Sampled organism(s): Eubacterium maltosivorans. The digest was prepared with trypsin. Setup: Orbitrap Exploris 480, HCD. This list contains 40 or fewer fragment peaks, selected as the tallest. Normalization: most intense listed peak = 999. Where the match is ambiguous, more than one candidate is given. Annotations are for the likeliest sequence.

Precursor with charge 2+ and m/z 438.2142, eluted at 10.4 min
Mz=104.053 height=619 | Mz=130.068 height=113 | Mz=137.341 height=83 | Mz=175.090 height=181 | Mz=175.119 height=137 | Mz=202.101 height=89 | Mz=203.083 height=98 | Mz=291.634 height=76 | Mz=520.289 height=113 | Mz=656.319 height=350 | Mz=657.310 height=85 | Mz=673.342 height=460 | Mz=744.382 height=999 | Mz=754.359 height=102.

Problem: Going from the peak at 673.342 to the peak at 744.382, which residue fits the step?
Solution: Peak-to-peak difference 71.040; matches alanine (A), residue mass 71.037.

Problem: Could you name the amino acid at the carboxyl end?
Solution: That is arginine (R).

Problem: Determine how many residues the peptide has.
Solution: Its length is 7 residues.

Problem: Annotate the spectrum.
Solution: 175.119 = y1 +R, 673.342 = y5, 744.382 = y6 +A, 203.083 = b2 +MA, 656.319 = y5-NH3, 175.090 = a2, 104.053 = immonium M

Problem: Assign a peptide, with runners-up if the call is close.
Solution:
#1 MAHTM(ox)IR - probable